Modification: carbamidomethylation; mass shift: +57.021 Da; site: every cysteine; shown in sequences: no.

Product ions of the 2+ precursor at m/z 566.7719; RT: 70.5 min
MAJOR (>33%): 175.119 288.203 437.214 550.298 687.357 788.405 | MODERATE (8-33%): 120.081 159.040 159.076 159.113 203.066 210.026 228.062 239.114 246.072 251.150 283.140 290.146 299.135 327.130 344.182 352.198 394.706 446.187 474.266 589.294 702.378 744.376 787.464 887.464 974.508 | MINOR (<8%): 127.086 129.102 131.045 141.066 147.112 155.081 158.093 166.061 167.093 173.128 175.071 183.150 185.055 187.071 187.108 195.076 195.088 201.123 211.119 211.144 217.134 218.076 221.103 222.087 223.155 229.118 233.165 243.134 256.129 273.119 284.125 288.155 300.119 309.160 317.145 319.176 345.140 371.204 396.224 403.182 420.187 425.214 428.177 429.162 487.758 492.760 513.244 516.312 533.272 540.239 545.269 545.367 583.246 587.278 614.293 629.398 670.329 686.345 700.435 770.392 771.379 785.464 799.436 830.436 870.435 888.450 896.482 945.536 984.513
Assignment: (+43.01)-DSVTHLFDR - almost certain
Mods: carbamylation on the N-terminus
Chemical formula: C48H73N15O17
Monoisotopic mass: 1131.5309 Da
Error: -1.4 ppm
Share of listed intensity explained: 65%
Bond coverage: 8 of 8
Protein match: Synaptic vesicle membrane protein VAT-1 homolog-like (VAT1L, Q9HCJ6)
Species: Homo sapiens
Fragment assignments: 120.081 [imm. F] | 131.045 [a1] | 158.093 [y1-NH3] | 159.040 [b1] | 159.113 [SV-CO internal] | 173.128 [VT-CO internal] | 175.119 [y1] | 187.108 [SV internal] | 201.123 [VT internal] | 211.119 [TH-CO internal] | 218.076 [a2] | 221.103 [TH-H2O internal] | 223.155 [HL-CO internal] | 228.062 [b2-H2O] | 239.114 [TH internal] | 246.072 [b2] | 251.150 [HL internal] | 273.119 [y2-NH3] | 288.155 [SVT internal] | 290.146 [y2] | 317.145 [a3] | 327.130 [b3-H2O] | 344.182 [y5^2] | 345.140 [b3] | 352.198 [THL internal] | 394.706 [y6^2] | 420.187 [y3-NH3] | 425.214 [SVTH internal] | 428.177 [b4-H2O] | 437.214 [y3] | 446.187 [b4] | 487.758 [y8^2] | 513.244 [HLFD internal] | 533.272 [y4-NH3] | 550.298 [y4] | 583.246 [b5] | 670.329 [y5-NH3] | 687.357 [y5] | 770.392 [y6-H2O] | 771.379 [y6-NH3] | 788.405 [y6] | 974.508 [y8]

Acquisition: Taxonomy: Homo sapiens. The sample: clinical group: histologically normal; time: fetal; material: brain; extract: basic reversed-phase peptide fractionation; method: basic reversed-phase fractionation, LTQ Orbitrap Elite; fraction: 01. The proteins were cleaved with trypsin. The technique used to fragment the peptides was HCD.